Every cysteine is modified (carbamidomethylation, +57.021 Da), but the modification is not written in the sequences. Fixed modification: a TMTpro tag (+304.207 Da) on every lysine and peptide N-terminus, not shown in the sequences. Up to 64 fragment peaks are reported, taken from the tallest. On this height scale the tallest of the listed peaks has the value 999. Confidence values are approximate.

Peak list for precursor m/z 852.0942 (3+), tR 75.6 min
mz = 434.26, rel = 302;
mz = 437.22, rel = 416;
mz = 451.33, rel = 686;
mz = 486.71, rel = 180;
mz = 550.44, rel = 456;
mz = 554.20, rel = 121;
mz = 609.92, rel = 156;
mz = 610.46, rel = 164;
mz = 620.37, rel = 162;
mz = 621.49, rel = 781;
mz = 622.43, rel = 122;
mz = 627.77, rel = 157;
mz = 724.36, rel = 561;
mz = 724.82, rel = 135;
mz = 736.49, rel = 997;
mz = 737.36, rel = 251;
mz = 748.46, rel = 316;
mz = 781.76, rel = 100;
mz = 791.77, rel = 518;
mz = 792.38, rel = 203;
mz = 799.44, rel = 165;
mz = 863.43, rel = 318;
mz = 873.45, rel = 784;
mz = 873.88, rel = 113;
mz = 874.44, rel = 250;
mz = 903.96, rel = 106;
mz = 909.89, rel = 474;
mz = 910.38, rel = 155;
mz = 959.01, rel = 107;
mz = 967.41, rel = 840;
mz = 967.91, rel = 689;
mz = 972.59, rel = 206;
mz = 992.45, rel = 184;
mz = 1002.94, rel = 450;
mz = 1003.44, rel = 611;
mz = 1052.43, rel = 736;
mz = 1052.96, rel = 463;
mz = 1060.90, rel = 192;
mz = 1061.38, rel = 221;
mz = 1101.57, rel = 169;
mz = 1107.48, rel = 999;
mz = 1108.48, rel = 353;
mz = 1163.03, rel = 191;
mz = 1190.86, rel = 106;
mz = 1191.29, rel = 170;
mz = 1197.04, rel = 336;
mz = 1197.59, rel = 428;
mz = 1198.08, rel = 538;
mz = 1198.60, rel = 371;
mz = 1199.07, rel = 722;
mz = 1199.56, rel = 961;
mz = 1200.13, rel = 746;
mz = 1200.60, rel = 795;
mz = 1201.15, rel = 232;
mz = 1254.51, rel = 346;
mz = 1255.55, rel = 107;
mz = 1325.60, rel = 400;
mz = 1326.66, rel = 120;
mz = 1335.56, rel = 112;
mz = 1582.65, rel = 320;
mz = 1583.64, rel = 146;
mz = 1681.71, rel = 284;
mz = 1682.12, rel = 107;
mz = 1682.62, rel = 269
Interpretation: EWQDEDFAQEVHDAVK - 0.99
Modifications: only the fixed ones
Molecular formula: C101[13C]14H170N24[15N]4O37
Precursor error: -1.0 ppm
Backbone bonds with an ion: 15 of 15
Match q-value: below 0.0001
Protein: Glucose-6-phosphate 1-dehydrogenase (zwf, A0A291Q587)
Residues: 26-41
Protein's organism: Streptomyces formicae
Neutral mass: 2553.261 Da
Peak annotations: y1 (451.33) | y2 (550.44) | y3 (621.49) | y4 (736.49) | y5 (873.45) | y6 (972.59) | y6²⁺ (486.71) | y7 (1101.57) | y10²⁺ (724.36) | y11²⁺ (781.76) | y13²⁺ (903.96) | y15²⁺ (1061.38) | b1 (434.26) | b2 (620.37) | b3 (748.46) | b4 (863.43) | b5 (992.45) | b6 (1107.48) | b7 (1254.51) | b7²⁺ (627.77) | b8 (1325.60) | b10 (1582.65) | b10²⁺ (791.77) | b11 (1681.71) | b12²⁺ (909.89) | b13²⁺ (967.41) | b14²⁺ (1003.44) | b15²⁺ (1052.43) | y3 13C (622.43) | y4 13C (737.36) | b6 13C (1108.48) | b7 13C (1255.55) | b8 13C (1326.66) | b10 13C (1583.64)

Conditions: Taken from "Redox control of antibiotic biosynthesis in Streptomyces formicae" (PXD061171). Sample from Streptomyces formicae. Recorded for this sample: material: whole-cell biomass; medium: SFM agar; time: 5 days growth. The protease used was trypsin. The instrument in this experiment was Orbitrap Eclipse; ions were fragmented by CID. Expect fragment mass errors of up to 0.5 m/z.